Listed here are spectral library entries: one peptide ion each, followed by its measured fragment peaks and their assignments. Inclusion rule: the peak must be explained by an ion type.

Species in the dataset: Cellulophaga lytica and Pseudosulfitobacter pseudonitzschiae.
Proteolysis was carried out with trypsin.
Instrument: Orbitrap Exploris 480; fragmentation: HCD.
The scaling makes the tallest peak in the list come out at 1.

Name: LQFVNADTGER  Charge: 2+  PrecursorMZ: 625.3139
101.071 0.01 "Imm-Q"
120.081 0.05 "Imm-F"
158.093 0.01 "y1-17"
175.119 0.05 "y1"
186.088 0.02 "internal NA"
214.156 0.03 "a2"
219.150 0.05 "internal FV-28"
225.124 0.11 "b2-17"
242.150 0.49 "b2"
247.144 0.03 "internal FV"
248.139 0.02 "internal QF-28"
276.135 0.02 "internal QF"
361.182 0.04 "y3"
372.193 0.02 "b3-17"
375.203 0.02 "internal QFV"
389.219 0.15 "b3"
445.203 0.01 "y4-17"
460.290 0.01 "a4"
462.231 0.20 "y4"
488.285 0.01 "b4"
559.766 0.09 "y10-18^2+"
577.257 0.10 "y5"
585.303 0.01 "b5-17"
648.295 0.13 "y6"
745.307 0.04 "y7-17"
762.339 0.51 "y7"
861.407 0.36 "y8"
990.466 0.02 "y9-18"
991.450 0.03 "y9-17"
1008.476 1.00 "y9"
1119.507 0.07 "y10-17"
1136.542 0.02 "y10"
Est. probability: 99%

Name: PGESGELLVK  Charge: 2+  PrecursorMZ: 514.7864
102.055 0.03 "Imm-E"
127.087 0.10 "a2"
129.102 0.13 "y1-18"
130.086 0.13 "y1-17"
147.113 0.27 "y1"
155.081 0.30 "b2"
187.071 0.02 "internal GE"
227.176 0.01 "internal LL"
228.171 0.02 "y2-18"
243.134 0.01 "internal EL"
246.181 0.18 "y2"
256.129 0.05 "a3"
274.103 0.04 "internal GES"
284.124 0.18 "b3"
300.156 0.03 "internal GEL"
343.162 0.01 "a4"
353.145 0.02 "b4-18"
359.265 0.09 "y3"
371.156 0.07 "b4"
387.188 0.06 "internal SGEL"
413.239 0.02 "internal GELL"
428.178 0.02 "b5"
472.349 0.08 "y4"
505.780 0.07 "parent-18^2+"
529.225 0.02 "a6"
539.207 0.03 "b6-18"
557.219 0.14 "b6"
601.391 0.01 "y5"
642.310 0.07 "a7"
652.292 0.04 "b7-18"
670.305 0.28 "b7"
745.446 0.32 "y7"
755.395 0.08 "a8"
765.379 0.04 "b8-18"
783.389 0.21 "b8"
854.461 0.01 "a9"
856.478 0.04 "y8-18"
874.489 0.25 "y8"
882.457 0.05 "b9"
913.499 0.05 "y9-18"
931.510 1.00 "y9"
Est. probability: 99%